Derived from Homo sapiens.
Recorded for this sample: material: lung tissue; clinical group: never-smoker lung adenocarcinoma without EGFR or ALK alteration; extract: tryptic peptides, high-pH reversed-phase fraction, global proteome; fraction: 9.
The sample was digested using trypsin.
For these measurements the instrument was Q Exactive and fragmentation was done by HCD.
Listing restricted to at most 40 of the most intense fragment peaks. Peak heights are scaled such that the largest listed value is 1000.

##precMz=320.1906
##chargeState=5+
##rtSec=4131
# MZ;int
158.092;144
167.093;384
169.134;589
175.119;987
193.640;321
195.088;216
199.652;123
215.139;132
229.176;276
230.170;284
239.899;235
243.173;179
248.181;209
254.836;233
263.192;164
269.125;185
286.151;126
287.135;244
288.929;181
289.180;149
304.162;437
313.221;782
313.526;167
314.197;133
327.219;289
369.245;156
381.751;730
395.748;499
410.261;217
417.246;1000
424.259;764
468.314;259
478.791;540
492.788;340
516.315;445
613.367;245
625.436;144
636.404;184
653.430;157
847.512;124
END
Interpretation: [TMT6plex]-RVPAHGHPVIER - 99%
Modifications: a TMT 6/10/11-plex tag on the N-terminus
Mass error: -2.8 ppm
Intensity explained: 60%
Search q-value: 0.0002
Source protein: Something about silencing protein 10 (UTP3, Q9NQZ2)
Position in protein: 289-300
Species: Homo sapiens
Neutral mass: 1595.917 Da
Fragment matches: 175.12 y(1) +R; 304.16 y(2) +E; 417.25 y(3) +I; 516.32 y(4) +V; 613.37 y(5) +P; 193.64 b(1)(2+) +[TMT6plex]-R; 243.17 b(2)(2+) +V; 653.43 b(4) +PA; 327.22 b(4)(2+); 395.75 b(5)(2+) +H; 847.51 b(6) +G; 424.26 b(6)(2+); 492.79 b(7)(2+) +H; 158.09 y(1)-NH3; 286.15 y(2)-H2O; 287.14 y(2)-NH3; 468.31 b(2)-NH3; 636.40 b(4)-NH3; 625.44 a(4); 167.09 int(HG-CO); 195.09 int(HG); 230.17 cleaved tag